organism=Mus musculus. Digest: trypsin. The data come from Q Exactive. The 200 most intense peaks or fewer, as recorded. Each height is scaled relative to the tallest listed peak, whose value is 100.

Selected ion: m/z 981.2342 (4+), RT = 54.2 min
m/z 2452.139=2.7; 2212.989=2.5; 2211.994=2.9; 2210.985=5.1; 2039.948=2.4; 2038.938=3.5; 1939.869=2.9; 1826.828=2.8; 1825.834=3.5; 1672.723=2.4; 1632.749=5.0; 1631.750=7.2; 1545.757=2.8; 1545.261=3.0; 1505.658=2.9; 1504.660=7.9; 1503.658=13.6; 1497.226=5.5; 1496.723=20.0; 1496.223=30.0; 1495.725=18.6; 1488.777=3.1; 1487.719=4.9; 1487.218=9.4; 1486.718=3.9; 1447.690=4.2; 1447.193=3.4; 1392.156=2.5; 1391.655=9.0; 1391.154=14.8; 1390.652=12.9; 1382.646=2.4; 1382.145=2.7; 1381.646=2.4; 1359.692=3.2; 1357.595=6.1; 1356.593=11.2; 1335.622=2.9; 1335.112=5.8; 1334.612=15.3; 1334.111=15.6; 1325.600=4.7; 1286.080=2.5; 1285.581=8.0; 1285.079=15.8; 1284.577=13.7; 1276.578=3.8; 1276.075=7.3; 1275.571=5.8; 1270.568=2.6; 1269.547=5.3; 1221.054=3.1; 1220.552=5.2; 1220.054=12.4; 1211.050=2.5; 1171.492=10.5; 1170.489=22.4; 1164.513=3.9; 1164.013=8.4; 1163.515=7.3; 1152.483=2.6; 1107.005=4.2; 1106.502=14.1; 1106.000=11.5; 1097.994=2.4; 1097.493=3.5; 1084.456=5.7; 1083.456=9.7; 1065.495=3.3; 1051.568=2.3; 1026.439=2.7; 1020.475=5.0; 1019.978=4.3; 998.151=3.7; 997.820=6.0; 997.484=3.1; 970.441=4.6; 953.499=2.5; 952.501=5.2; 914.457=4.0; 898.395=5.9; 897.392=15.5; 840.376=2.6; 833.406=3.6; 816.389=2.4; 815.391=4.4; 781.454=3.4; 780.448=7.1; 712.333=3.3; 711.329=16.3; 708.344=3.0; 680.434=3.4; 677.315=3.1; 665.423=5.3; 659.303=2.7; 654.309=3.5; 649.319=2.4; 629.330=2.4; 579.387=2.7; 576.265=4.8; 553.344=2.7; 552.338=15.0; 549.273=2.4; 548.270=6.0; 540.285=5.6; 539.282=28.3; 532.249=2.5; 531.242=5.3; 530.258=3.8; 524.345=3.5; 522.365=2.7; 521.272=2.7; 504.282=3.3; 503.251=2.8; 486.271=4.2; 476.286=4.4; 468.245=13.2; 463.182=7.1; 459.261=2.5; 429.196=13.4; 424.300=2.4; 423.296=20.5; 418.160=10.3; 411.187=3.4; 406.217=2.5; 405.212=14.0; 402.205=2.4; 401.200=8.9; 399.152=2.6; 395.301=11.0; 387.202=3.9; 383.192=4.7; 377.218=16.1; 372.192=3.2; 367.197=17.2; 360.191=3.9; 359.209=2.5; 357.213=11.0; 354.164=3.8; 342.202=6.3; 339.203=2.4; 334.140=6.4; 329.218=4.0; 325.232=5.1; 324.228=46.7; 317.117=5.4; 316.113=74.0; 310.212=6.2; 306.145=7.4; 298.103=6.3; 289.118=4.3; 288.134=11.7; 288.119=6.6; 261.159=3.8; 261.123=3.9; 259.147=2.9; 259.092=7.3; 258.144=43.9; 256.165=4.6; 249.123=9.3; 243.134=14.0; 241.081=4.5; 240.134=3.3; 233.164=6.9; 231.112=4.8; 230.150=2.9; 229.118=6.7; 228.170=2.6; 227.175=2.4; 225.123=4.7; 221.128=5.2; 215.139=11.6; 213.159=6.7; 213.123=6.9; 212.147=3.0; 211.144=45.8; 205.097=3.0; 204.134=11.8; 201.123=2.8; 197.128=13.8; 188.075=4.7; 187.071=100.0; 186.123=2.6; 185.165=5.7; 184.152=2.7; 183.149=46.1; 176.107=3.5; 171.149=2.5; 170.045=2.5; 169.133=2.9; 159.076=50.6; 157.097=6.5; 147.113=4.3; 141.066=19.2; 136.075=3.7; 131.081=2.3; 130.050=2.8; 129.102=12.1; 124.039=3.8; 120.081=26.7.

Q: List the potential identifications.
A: GEELFTGVVPILVELDGDVNGHKFSVSGEGEGDATYGK
Match confidence: firm, 99%

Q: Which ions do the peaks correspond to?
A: 120.081 [imm. F]; 129.102 [y1-H2O]; 136.075 [imm. Y]; 147.113 [y1]; 157.097 [GV internal]; 159.076 [a2]; 169.133 [VP-CO internal]; 183.149 [PI-CO internal]; 184.152 [PI-CO internal 13C]; 185.165 [LV-CO internal]; 186.123 [y2-H2O]; 187.071 [b2]; 188.075 [b2 13C]; 197.128 [VP internal]; 201.123 [VE-CO internal]; 204.134 [y2]; 211.144 [PI internal]; 212.147 [PI internal 13C]; 213.159 [LV internal]; 215.139 [EL-CO internal]; 221.128 [FT-CO internal]; 225.123 [EL-H2O internal]; 227.175 [IL internal]; 229.118 [VE internal]; 231.112 [FT-H2O internal]; 233.164 [LF-CO internal]; 240.134 [TGV-H2O internal]; 241.081 [EE-H2O internal]; 243.134 [EL internal]; 249.123 [FT internal]; 256.165 [GVV internal]; 258.144 [TGV internal]; 259.092 [EE internal]; 259.147 [TGV internal 13C]; 261.159 [LF internal]; 288.119 [a3]; 288.134 [FTG-H2O internal]; 298.103 [b3-H2O]; 306.145 [FTG internal]; 310.212 [VPI internal]; 316.113 [b3]; 317.117 [b3 13C]; 324.228 [PIL internal]; 325.232 [PIL internal 13C]; 342.202 [LVE internal]; 357.213 [TGVV internal]; 367.197 [y3]; 401.200 [a4]; 402.205 [a4 13C]; 405.212 [FTGV internal]; 406.217 [FTGV internal 13C]; 411.187 [b4-H2O]; 423.296 [VPIL internal]; 424.300 [VPIL internal 13C]; 429.196 [b4]; 468.245 [y4]; 521.272 [y5-H2O]; 539.282 [y5]; 540.285 [y5 13C]; 548.270 [a5]; 549.273 [a5 13C]; 552.338 [PILVE internal]; 553.344 [PILVE internal 13C]; 576.265 [b5]; 649.319 [a6]; 654.309 [y6]; 659.303 [b6-H2O]; 665.423 [PILVEL internal]; 677.315 [b6]; 711.329 [y7]; 712.333 [y7 13C]; 815.391 [b8-H2O]; 816.389 [b8-H2O 13C]; 833.406 [b8]; 840.376 [y8]; 897.392 [y9]; 898.395 [y9 13C]; 914.457 [b9-H2O]; 970.441 [y19++]; 997.484 [y29+++]; 997.820 [y29+++ 13C]; 998.151 [y29+++ 13C2]; 1019.978 [y20++]; 1020.475 [y20++ 13C]; 1026.439 [y10]; 1083.456 [y11]; 1084.456 [y11 13C]; 1097.493 [y22-NH3++]; 1097.994 [y22-NH3++ 13C]; 1106.000 [y22++]; 1106.502 [y22++ 13C]; 1107.005 [y22++ 13C2]; 1152.483 [y12-H2O]; 1163.515 [y23++]; 1164.013 [y23++ 13C]; 1164.513 [y23++ 13C2]; 1170.489 [y12]; 1171.492 [y12 13C]; 1211.050 [y24-H2O++]; 1220.054 [y24++]; 1220.552 [y24++ 13C]; 1221.054 [y24++ 13C2]; 1269.547 [y13]; 1275.571 [y25-H2O++]; 1276.075 [y25-H2O++ 13C]; 1276.578 [y25-H2O++ 13C2]; 1284.577 [y25++]; 1285.079 [y25++ 13C]; 1285.581 [y25++ 13C2]; 1286.080 [y25++ 13C3]; 1325.600 [y26-NH3++]; 1334.111 [y26++]; 1334.612 [y26++ 13C]; 1335.112 [y26++ 13C2]; 1335.622 [y26++ 13C3]; 1356.593 [y14]; 1357.595 [y14 13C]; 1381.646 [y27-H2O++]; 1382.145 [y27-H2O++ 13C]; 1382.646 [y27-H2O++ 13C2]; 1390.652 [y27++]; 1391.154 [y27++ 13C]; 1391.655 [y27++ 13C2]; 1392.156 [y27++ 13C3]; 1447.193 [y28++]; 1447.690 [y28++ 13C]; 1486.718 [y29-H2O++]; 1487.218 [y29-NH3++]; 1487.719 [y29-NH3++ 13C]; 1495.725 [y29++]; 1496.223 [y29++ 13C]; 1496.723 [y29++ 13C2]; 1497.226 [y29++ 13C3]; 1503.658 [y15]; 1504.660 [y15 13C]; 1505.658 [y15 13C2]; 1545.261 [y30++]; 1545.757 [y30++ 13C]; 1631.750 [y16]; 1632.749 [y16 13C]; 1825.834 [y18]; 1826.828 [y18 13C]; 1939.869 [y19]; 2038.938 [y20]; 2039.948 [y20 13C]; 2210.985 [y22]; 2211.994 [y22 13C]; 2212.989 [y22 13C2]

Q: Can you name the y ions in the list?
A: y1, y2, y3, y4, y5, y6, y7, y8, y9, y10, y11, y12, y13, y14, y15, y16, y18, y19, y20, y22, y23, y24, y25, y26, y27, y28, y29 and y30.

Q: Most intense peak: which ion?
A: m/z: 187.071 | Ion: b2 | Description: the first 2 residues (GE), charge 1+

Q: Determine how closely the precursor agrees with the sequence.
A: m/z (calc) = 981.2312; error = +3.1 ppm.